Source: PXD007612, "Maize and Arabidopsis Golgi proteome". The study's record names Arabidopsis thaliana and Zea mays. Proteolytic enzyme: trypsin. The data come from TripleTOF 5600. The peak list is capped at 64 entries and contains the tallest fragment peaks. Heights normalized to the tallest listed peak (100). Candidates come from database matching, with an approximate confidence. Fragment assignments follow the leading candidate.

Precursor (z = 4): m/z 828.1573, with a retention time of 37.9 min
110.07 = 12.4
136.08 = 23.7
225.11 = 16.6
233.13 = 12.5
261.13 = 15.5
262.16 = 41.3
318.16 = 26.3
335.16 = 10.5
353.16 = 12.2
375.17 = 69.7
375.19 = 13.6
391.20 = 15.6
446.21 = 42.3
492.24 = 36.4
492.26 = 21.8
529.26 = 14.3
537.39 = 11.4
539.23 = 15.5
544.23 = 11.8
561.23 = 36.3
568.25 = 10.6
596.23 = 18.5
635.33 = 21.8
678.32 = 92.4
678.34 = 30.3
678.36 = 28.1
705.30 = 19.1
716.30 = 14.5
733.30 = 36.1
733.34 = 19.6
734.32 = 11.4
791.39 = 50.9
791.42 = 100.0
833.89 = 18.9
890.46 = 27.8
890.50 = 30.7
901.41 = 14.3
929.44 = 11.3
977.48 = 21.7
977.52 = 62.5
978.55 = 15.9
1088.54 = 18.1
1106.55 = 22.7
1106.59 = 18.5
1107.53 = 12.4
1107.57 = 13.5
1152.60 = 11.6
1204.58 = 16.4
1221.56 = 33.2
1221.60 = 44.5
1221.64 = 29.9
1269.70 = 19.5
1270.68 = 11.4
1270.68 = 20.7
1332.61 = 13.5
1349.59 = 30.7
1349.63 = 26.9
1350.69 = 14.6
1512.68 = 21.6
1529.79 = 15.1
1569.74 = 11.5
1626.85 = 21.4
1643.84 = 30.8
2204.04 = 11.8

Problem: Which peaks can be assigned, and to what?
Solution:
ion	m/z
y2 +SR	262.16
y3 +E	391.20
y4 +T	492.24
y5 +W	678.32
y6 +L	791.39
y7 +V	890.46
y8 +S	977.52
y9 +E	1106.55
y10 +D	1221.56
y11 +Q	1349.63
y12 +Y	1512.68
y13 +G	1569.74
y14++ +P	833.89
b3 +HSQ	353.16
b5 +GE	539.23
b6 +G	596.23
b7 +H	733.30
b9 +PV	929.44
b10++ +K	529.26
b12 +LV	1269.70
b12++	635.33
b14 +PY	1529.79
b15 +N	1643.84
b20	2204.04
y9-H2O	1088.54
y10-NH3	1204.58
y11-NH3	1332.61
b7-NH3	716.30
b11-H2O	1152.60
b15-NH3	1626.85
a6	568.25
a7	705.30
internal PYN	375.17
internal PGYQ	446.21
internal PGYQD	561.23
Imm-H	110.07
y9 isotope	1107.57

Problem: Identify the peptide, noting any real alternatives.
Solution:
1. HSQGEGHPVKLVPYNPGYQDESVLWTESR, probability 0.99

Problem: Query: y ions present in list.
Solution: y2, y3, y4, y5, y6, y7, y8, y9, y10, y11, y12, y13 and y14.

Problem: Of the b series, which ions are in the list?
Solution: b3, b5, b6, b7, b9, b10, b12, b14, b15 and b20.

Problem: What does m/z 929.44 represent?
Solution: The ion observed at m/z 929.44 is b9. It represents the first 9 residues (HSQGEGHPV), charge 1+.

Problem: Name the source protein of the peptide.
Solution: Ricin B-like lectin R40C1 (R40C1_1, A0A317YG24, Zea mays), residues 294 to 322; it is shared, with other genes numbering 4.